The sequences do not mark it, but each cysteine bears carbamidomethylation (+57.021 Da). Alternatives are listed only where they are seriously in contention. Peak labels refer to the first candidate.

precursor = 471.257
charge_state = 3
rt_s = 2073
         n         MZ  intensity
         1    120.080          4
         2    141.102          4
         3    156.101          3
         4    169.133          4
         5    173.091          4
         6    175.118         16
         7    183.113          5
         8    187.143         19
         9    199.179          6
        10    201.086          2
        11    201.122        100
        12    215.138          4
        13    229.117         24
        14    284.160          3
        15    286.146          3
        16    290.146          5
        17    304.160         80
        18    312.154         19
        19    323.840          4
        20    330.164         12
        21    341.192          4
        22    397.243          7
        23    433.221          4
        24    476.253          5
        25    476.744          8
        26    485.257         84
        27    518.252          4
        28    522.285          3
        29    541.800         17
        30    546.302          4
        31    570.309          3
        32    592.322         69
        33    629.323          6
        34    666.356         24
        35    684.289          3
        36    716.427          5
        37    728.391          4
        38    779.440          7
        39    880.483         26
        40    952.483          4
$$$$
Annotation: [(201.122, "a2"), (485.257, "y8++"), (304.160, "y2"), (592.322, "y10++"), (880.483, "b8"), (229.117, "b2"), (666.356, "internal-PSRPLD"), (312.154, "b3-H2O"), (187.143, "internal-LT-CO"), (541.800, "y9++"), (175.118, "y1"), (330.164, "b3"), (476.744, "y8-NH3++"), (629.323, "y5"), (476.253, "y8-H2O++"), (952.483, "y8-NH3"), (341.192, "internal-PSR"), (215.138, "internal-LT"), (522.285, "b5-H2O")]
Best hit: DLTIPSRPLDER
Estimated probability: 99%
Intensity explained: 85% | Bonds covered: 7 of 11 | Organism: Caenorhabditis elegans | Precursor neutral mass: 1410.749 Da

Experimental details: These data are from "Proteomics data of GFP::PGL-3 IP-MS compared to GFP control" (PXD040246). The sample material stems from Caenorhabditis elegans. Recorded for this sample: material: embryos; treatment: heat stress (26 °C); extract: GFP-Trap immunoprecipitation. Protease used: trypsin. Fragmentation was carried out by HCD, with Orbitrap Exploris 480 as the instrument.